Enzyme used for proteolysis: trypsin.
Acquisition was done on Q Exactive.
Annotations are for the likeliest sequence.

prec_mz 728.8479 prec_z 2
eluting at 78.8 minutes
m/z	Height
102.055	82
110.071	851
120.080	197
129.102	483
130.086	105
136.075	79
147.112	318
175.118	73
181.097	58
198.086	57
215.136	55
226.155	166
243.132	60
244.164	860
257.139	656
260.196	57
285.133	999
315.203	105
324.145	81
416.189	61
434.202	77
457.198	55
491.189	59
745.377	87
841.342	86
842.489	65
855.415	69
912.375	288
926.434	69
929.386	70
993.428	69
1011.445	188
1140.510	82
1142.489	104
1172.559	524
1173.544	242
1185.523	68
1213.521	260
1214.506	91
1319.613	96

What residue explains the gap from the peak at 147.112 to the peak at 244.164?
The gap is 97.052, which matches proline (P), residue mass 97.053.

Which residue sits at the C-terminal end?
Lysine (K).

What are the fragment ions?
m/z 147.112: y1
m/z 244.164: y2
m/z 315.203: y3
m/z 745.377: y7
m/z 1172.559: y12
m/z 1319.613: y13
m/z 285.133: b2
m/z 841.342: b8
m/z 912.375: b9
m/z 1011.445: b10
m/z 1142.489: b11
m/z 1213.521: b12
m/z 129.102: y1-H2O
m/z 130.086: y1-NH3
m/z 226.155: y2-H2O
m/z 324.145: b3-H2O
m/z 993.428: b10-H2O
m/z 257.139: a2
m/z 1185.523: a12
m/z 102.055: imm E
m/z 110.071: imm H
m/z 120.080: imm F

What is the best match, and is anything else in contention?
HFGPSDAEAVMAPK (0.99)

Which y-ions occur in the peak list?
y1, y2, y3, y7, y12 and y13.